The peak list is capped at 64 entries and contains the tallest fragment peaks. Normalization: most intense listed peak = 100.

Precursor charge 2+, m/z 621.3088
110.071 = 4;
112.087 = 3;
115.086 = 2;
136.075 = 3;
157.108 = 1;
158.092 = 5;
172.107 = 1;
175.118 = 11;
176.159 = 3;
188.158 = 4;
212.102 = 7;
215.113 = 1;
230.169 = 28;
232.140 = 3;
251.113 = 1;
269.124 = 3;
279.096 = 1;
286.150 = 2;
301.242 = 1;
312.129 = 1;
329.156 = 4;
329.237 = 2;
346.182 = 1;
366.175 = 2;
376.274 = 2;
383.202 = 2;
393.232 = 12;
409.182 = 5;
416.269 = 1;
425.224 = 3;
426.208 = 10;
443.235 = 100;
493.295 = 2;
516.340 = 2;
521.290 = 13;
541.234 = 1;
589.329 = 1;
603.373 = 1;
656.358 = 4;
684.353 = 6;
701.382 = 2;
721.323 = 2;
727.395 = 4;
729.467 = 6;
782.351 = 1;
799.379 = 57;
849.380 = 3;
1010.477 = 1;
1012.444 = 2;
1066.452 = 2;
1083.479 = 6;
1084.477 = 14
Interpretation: [+229.1629]-YQYDPNGR
Reliability: firm
Not ruled out: -
Modified residues: a TMT 6/10/11-plex tag on the N-terminus
Elemental formula: C52[13C]4H81N14[15N]O17
Monoisotopic mass: 1240.6039 Da
Explained intensity: 79%
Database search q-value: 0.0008
From protein: Proteasome-associated protein ECM29 homolog (NEMVEDRAFT_v1g100515, A7S164)
Residues: 1106-1113
Observed mass: 1240.603 Da
Explained peaks: 112.087 is imm. R-NH3; 136.075 is imm. Y; 157.108 is y1-H2O; 158.092 is y1-NH3; 175.118 is y1; 212.102 is PN internal; 215.113 is y2-NH3; 230.169 is intact tag; 232.140 is y2; 269.124 is PNG internal; 279.096 is YD internal; 329.156 is y3-NH3; 346.182 is y3; 393.232 is b1; 425.224 is y4-H2O; 426.208 is y4-NH3; 443.235 is y4; 493.295 is a2; 521.290 is b2; 541.234 is y5-NH3; 656.358 is a3; 684.353 is b3; 721.323 is y6; 782.351 is b4-NH3; 799.379 is b4; 849.380 is y7; 1010.477 is b6

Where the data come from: organism=Nematostella vectensis. Experimental condition: material: decellularized mesoglea (extracellular matrix). Digest: trypsin. Spectra were acquired on Q Exactive.